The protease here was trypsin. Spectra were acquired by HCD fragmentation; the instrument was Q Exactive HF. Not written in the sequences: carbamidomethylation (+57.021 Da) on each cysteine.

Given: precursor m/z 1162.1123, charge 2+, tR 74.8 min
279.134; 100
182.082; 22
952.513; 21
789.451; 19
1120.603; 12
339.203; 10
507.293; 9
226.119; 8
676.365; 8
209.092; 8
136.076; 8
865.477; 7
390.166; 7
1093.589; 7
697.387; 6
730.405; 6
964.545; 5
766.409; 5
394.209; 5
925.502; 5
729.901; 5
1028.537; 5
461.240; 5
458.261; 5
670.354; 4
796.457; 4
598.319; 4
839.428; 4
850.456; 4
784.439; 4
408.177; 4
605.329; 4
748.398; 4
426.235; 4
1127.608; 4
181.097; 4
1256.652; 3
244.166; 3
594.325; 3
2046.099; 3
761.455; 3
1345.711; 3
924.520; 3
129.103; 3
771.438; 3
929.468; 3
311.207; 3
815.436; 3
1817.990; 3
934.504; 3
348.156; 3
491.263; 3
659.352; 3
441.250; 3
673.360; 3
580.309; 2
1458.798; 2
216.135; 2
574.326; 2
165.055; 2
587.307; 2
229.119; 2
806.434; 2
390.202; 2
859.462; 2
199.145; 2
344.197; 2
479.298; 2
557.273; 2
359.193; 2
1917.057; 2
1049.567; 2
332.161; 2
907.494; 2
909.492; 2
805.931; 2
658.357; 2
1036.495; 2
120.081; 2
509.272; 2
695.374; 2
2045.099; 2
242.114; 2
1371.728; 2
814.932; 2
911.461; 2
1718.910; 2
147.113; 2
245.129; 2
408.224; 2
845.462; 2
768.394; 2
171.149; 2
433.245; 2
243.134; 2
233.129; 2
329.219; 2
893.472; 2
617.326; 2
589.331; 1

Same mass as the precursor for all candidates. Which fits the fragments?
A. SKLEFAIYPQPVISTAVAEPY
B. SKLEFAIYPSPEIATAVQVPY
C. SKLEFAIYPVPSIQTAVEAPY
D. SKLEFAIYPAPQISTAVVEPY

D, that is, SKLEFAIYPAPQISTAVVEPY.

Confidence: 99%
Peak labels: 120.081 is immonium F, 136.076 is immonium Y, 171.149 is internal-VV-28, 182.082 is y1, 199.145 is internal-VV, 216.135 is b2, 226.119 is internal-PQ, 229.119 is internal-VE, 243.134 is internal-LE, 279.134 is y2, 311.207 is b3-18, 329.219 is b3, 332.161 is internal-YPA, 339.203 is internal-PQI, 348.156 is internal-EFA, 359.193 is internal-STAV, 390.166 is y3-18, 390.202 is internal-LEF, 394.209 is internal-PAPQ, 408.177 is y3, 426.235 is internal-PQIS, 458.261 is b4, 461.240 is internal-LEFA, 507.293 is internal-PAPQI, 594.325 is internal-PAPQIS, 598.319 is internal-PQISTA, 605.329 is b5, 658.357 is b6-18, 673.360 is b12^2, 676.365 is b6, 729.901 is b13^2, 730.405 is b13^2 M+1, 761.455 is a7, 771.438 is b7-18, 789.451 is b7, 814.932 is b15-18^2, 815.436 is b15-17^2, 850.456 is b16-18^2, 859.462 is b16^2, 924.520 is a8, 934.504 is b8-18, 952.513 is b8, 1049.567 is b9, 1120.603 is b10, 1256.652 is y12-18, 1345.711 is b12, 1458.798 is b13, 1718.910 is y16, 2045.099 is b19, 2046.099 is b19 M+1